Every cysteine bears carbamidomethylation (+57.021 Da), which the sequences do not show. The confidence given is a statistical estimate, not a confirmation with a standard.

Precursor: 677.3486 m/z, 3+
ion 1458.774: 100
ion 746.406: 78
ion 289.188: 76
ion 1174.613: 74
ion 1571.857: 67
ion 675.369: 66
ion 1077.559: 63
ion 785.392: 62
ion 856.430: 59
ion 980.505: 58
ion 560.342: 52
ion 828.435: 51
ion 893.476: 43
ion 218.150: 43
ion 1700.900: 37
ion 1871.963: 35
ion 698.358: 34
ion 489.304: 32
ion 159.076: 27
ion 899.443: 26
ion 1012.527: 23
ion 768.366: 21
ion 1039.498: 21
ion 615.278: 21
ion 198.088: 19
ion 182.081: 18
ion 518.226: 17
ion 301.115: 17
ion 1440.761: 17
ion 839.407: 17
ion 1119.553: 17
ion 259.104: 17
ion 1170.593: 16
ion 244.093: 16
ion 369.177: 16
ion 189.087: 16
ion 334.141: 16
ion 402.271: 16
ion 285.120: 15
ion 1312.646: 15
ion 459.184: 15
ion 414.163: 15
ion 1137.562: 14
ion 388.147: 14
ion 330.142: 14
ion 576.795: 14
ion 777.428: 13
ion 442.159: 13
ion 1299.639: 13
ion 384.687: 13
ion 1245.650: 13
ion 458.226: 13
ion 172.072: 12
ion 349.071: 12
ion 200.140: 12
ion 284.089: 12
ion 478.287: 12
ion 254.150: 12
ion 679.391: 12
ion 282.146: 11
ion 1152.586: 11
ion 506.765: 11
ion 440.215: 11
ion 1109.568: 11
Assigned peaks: y2 218.150; y3 289.188; y6 560.342; y8 746.406; y13 1245.650; b3 259.104; b4 388.147; b8 785.392; y2-H2O 200.140; b8-NH3 768.366; b8-NH3 2+ 384.687; internal PPS 282.146; internal GNE 301.115; internal FAD 334.141; internal PSFAD 518.226; internal PPSFAD 615.278
First choice: SGNEIGRAPPSFADASIAAKA
ID confidence: likely
Alternatives: SGNEIGRAPPSAFDASIAAKA [long shot]

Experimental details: Origin (species): Caenorhabditis elegans. Protease for the digest: chymotrypsin.